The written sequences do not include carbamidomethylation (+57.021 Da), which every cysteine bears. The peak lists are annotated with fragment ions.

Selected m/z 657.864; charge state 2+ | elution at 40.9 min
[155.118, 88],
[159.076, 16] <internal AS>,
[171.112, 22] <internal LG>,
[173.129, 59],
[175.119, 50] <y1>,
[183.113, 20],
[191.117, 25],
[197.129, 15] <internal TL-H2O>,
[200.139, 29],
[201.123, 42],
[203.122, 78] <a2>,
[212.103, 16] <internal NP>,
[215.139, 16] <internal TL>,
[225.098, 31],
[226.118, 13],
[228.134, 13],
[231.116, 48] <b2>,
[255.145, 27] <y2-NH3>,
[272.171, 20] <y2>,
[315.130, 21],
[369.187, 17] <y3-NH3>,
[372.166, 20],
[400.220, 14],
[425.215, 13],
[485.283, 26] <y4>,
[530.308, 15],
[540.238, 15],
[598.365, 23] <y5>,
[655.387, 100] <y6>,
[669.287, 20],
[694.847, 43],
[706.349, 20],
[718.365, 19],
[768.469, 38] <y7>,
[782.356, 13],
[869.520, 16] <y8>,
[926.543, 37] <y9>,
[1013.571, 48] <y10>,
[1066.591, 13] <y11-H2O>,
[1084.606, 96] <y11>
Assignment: VMASGTLGLVNPR (firm, 99%)
PTMs: none; Elemental formula: C56H99N17O17S; Share of listed intensity explained: 58%; Bonds covered: 10 of 12; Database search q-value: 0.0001; Source protein: Cupin type-2 domain-containing protein (MMYC01_202506, A0A175WD02); Position in protein: 83-95; Species: Madurella mycetomatis; Order not shown by the fragments: V1-M2, V10-N11

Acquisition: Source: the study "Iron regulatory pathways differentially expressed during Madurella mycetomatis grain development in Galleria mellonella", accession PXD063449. The origin of the sample is Madurella mycetomatis. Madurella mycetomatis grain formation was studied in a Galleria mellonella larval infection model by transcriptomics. Peptides were produced with trypsin as the protease. These are HCD spectra acquired on Q Exactive.